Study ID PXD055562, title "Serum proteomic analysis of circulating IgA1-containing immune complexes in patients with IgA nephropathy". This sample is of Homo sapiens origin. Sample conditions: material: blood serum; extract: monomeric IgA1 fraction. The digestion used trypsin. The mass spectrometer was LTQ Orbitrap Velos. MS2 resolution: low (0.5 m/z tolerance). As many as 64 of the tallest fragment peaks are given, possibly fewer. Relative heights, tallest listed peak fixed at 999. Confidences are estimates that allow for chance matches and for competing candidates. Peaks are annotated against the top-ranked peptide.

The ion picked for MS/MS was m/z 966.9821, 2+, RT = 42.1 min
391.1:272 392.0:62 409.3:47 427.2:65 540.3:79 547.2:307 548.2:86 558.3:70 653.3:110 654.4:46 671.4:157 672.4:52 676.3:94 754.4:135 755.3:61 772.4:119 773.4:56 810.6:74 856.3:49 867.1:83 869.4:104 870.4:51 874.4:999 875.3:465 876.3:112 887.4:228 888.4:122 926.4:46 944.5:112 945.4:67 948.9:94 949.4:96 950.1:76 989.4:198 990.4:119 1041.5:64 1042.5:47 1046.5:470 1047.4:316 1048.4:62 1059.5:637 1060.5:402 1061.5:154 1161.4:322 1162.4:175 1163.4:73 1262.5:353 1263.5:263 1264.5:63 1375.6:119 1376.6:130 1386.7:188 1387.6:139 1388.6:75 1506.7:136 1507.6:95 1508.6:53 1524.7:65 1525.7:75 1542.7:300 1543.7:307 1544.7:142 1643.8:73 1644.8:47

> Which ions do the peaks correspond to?
y3	391.1
y3 isotope	392.0
b4-H2O	409.3
b4	427.2
b5-H2O	540.3
y5	547.2
y5 isotope	548.2
b5	558.3
b6-H2O	653.3
b6	671.4
b6 isotope	672.4
y6	676.3
b7-H2O	754.4
b7-H2O isotope	755.3
b7	772.4
b7 isotope	773.4
y15++	810.6
y8-H2O	856.3
y16++	867.1
b8-H2O	869.4
y8	874.4
y8 isotope	875.3
b8	887.4
b8 isotope	888.4
b9-H2O	926.4
b9	944.5
b9 isotope	945.4
y9	989.4
y9 isotope	990.4
b10-H2O	1041.5
y10	1046.5
y10 isotope	1047.4
b10	1059.5
b10 isotope	1060.5
y11	1161.4
y11 isotope	1162.4
y12	1262.5
y12 isotope	1263.5
y13	1375.6
b13	1386.7
b13 isotope	1387.6
y14	1506.7
y14 isotope	1507.6
b15-H2O	1524.7
b15-NH3	1525.7
b15	1542.7
b15 isotope	1543.7
b16	1643.8
b16 isotope	1644.8

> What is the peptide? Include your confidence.
SILIMLTDGDPTEGVTDR
Confidence: 0.99
Next best: none found